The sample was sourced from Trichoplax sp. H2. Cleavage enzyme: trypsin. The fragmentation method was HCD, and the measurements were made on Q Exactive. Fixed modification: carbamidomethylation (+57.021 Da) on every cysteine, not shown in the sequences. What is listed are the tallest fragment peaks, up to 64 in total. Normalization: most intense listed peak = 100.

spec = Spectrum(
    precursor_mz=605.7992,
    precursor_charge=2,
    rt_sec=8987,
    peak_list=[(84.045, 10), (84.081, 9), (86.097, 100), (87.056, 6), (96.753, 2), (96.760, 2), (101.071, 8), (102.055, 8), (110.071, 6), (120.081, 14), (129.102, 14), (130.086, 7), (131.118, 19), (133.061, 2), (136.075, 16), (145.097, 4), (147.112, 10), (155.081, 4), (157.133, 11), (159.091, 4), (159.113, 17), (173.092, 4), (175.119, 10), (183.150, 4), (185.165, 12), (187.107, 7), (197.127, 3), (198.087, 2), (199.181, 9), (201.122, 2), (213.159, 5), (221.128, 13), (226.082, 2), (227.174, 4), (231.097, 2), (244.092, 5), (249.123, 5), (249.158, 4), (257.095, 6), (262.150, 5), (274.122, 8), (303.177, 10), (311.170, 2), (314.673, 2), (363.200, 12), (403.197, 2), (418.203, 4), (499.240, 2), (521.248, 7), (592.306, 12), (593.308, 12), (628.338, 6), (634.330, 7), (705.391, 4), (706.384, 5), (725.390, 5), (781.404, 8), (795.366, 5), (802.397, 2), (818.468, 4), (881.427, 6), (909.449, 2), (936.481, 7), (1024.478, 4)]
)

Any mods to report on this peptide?
No, none.

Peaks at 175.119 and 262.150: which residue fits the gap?
A residue mass of 87.032, that of serine (S), matches the observed gap of 87.031.

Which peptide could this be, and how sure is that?
1. SVDQFIVCSR (0.99)

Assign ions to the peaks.
84.05	immonium Q-NH3
86.10	immonium L/I
101.07	immonium Q
120.08	immonium F
159.11	a2
175.12	y1
187.11	b2
262.15	y2
521.25	y4
634.33	y5
781.40	y6
909.45	y7
1024.48	y8

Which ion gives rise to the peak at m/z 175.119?
The peak at m/z 175.119 is assigned to y1, which represents the last residue (R), charge 1+.

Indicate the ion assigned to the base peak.
At m/z 86.097: immonium L/I, corresponding to the immonium ion of leucine or isoleucine.

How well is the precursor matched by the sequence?
The error is +2.2 ppm, given a calculated m/z of 605.7979.